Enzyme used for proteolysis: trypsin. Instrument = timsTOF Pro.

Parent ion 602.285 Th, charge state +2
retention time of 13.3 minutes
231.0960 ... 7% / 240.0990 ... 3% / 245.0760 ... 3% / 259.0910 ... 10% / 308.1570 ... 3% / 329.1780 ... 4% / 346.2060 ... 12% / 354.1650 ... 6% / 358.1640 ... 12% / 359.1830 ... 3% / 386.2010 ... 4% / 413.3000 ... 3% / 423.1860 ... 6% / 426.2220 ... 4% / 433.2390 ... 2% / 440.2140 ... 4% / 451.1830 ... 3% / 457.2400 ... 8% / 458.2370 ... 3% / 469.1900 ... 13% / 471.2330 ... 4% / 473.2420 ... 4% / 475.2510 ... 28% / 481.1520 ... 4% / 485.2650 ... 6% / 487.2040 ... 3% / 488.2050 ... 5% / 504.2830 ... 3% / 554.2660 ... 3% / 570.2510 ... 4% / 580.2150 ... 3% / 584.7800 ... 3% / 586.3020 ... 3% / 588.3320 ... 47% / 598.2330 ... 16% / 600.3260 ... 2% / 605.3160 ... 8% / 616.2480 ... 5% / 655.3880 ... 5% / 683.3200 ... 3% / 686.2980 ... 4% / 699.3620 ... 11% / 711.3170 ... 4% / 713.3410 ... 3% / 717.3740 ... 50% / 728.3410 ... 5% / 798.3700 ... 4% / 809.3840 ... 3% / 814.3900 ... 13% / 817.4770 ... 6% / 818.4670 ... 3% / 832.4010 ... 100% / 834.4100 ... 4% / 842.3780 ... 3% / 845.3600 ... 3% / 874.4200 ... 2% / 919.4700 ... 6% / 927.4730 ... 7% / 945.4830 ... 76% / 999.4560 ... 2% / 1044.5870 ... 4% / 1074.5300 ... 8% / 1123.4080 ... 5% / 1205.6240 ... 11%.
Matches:
- EELDEIEQAK (0.99)
Mods: none; Theoretical neutral mass: 1202.5667 Da; Share of listed intensity explained: 71%; Backbone bonds with an ion: 7 of 9; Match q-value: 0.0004; Measured neutral mass: 1202.555 Da; Residues whose order the peaks leave open: Q8-K10
Peak identities: 832.4010 (y7), 945.4830 (y8), 717.3740 (y6), 588.3320 (y5), 475.2510 (y4), 598.2330 (b5-18), 469.1900 (b4-18), 814.3900 (y7-18), 346.2060 (y3), 699.3620 (y6-18), 259.0910 (b2), 1074.5300 (y9), 457.2400 (y4-18), 231.0960 (a2), 927.4730 (y8-18), 354.1650 (b3-18), 616.2480 (b5), 329.1780 (y3-17), 473.2420 (y8^2), 711.3170 (b6-18), 487.2040 (b4), 245.0760 (int(DE))